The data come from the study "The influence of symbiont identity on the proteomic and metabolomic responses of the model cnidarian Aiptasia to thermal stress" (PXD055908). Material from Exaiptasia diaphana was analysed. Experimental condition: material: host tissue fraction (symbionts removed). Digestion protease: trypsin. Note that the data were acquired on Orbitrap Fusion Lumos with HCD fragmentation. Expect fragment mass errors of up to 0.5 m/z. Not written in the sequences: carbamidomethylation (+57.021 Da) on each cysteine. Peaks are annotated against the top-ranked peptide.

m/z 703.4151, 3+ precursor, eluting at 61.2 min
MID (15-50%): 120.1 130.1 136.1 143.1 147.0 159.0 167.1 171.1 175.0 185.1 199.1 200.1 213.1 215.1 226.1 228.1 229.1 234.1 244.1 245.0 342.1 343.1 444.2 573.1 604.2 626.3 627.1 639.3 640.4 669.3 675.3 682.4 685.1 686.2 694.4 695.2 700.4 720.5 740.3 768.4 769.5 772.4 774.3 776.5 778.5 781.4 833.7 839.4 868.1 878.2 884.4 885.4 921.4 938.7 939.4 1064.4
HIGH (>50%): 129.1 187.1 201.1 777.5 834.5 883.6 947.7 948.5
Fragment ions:
* 120.1 = immonium F
* 129.1 = y1-H2O
* 147.0 = y1
* 187.1 = a2
* 215.1 = b2
* 234.1 = y2
* 343.1 = b3
* 444.2 = y4
* 669.3 = y6 or b6
* 685.1 = y12++
* 720.5 = b13++ or y13++
* 740.3 = b7
* 777.5 = y14++
* 781.4 = y7-NH3
* 834.5 = y15++
* 839.4 = b8
* 883.6 = y16++
* 947.7 = y17++
Best hit: TIQVLNAVRPAFEPKPLSK
Probability: 0.99
Could also be: none found
Modifications: none
Chemical formula: C97H162N26O26
Theoretical neutral mass: 2107.2154 Da
Mass error: +3.8 ppm
Cleavages seen: 9 of 18